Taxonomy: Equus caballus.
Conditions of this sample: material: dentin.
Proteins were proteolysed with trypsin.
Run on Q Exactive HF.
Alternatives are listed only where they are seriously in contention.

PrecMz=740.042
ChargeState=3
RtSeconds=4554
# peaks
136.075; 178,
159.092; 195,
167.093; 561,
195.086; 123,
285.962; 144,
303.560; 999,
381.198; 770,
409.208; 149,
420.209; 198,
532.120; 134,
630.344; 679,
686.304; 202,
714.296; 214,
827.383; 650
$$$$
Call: (cam)-HEFGWILPTVM(ox)GFPLSEGK [25%] / (cam)-HEFGWILP(ox)TVMGFPLSEGK [5%]
Fragment matches for the leading candidate: y(6) 630.344, b(6) 827.383, y(3)++ 167.093, b(5) 714.296, a(5) 686.304, y(4) 420.209, immonium W 159.092, y(8)-NH3++ 409.208, b(1) 195.086